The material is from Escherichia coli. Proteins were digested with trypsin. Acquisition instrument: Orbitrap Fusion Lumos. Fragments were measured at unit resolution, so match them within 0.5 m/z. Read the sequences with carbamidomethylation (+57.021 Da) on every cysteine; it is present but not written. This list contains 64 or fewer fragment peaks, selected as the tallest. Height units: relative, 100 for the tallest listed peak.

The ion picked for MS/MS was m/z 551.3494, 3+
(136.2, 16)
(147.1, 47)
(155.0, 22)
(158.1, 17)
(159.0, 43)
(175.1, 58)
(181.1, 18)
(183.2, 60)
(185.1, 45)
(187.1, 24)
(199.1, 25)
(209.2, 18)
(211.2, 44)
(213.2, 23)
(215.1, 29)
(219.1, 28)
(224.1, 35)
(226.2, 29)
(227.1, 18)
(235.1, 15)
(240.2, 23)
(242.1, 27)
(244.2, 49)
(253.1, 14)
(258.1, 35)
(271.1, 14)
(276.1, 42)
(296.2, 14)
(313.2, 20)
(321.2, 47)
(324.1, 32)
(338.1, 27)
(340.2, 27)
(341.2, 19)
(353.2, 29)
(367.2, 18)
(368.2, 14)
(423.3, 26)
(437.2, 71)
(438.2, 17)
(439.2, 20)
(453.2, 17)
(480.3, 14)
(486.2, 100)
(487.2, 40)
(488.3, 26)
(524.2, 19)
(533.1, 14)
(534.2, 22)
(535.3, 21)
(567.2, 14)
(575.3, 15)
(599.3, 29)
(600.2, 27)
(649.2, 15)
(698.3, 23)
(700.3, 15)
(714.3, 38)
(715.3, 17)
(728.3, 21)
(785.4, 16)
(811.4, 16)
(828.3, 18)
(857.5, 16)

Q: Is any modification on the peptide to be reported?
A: None to report.

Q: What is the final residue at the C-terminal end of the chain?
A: K, lysine.

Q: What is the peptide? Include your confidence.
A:
- LKALGASSILVLPIEK | firm

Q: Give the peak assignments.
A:
y1: 147.1
b2-H2O: 224.1
b2: 242.1
y2: 276.1
b3: 313.2
b7 2+: 321.2
y4: 486.2
y4 isotope: 487.2
y5: 599.3
y6: 698.3
b8: 728.3
y7: 811.4